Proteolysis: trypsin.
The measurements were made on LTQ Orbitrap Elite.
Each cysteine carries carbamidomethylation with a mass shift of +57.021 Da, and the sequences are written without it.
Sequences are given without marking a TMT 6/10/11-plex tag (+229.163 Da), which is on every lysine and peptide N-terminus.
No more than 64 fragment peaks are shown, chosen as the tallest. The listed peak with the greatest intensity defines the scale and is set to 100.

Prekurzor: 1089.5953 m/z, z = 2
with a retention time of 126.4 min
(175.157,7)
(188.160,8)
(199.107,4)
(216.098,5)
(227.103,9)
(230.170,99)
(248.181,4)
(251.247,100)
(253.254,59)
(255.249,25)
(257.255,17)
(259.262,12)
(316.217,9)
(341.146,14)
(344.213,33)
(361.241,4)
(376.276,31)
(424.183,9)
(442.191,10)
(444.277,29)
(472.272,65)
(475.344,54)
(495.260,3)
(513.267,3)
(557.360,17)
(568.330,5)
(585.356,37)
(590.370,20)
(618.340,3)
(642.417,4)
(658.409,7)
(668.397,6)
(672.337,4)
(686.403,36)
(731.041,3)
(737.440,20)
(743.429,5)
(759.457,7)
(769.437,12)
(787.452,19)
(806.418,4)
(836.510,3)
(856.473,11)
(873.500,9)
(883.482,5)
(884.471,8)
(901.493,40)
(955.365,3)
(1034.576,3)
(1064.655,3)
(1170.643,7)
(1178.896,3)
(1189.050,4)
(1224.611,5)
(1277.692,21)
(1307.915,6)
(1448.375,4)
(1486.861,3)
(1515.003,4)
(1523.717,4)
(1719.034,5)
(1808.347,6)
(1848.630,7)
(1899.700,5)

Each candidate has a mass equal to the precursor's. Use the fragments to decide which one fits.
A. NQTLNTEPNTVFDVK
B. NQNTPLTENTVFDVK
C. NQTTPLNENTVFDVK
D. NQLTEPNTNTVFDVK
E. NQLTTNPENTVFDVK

NQLTTNPENTVFDVK, listed as E. Matches (b and y ions) = 10 for A, 7 for B, 7 for C, 9 for D and 12 for E.

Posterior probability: 99%
Interpreted peaks: 230.170: cleaved tag | 472.272: b2 | 475.344: y2 | 901.493: b6 | 585.356: b3 | 686.403: b4 | 344.213: b1 | 376.276: y1 | 444.277: a2 | 1277.692: y9 | 737.440: y4 | 590.370: y3 | 787.452: b5 | 557.360: a3 | 341.146: internal-NPE | 769.437: b5-H2O | 442.191: internal-TNPE | 316.217: a1 | 873.500: a6 | 227.103: internal-PE | 884.471: b6-NH3 | 658.409: a4 | 759.457: a5 | 668.397: b4-H2O | 883.482: b6-H2O | 216.098: internal-TN | 568.330: b3-NH3 | 1224.611: b9-NH3 | 199.107: internal-PE-CO | 1034.576: y7-NH3 | 836.510: y5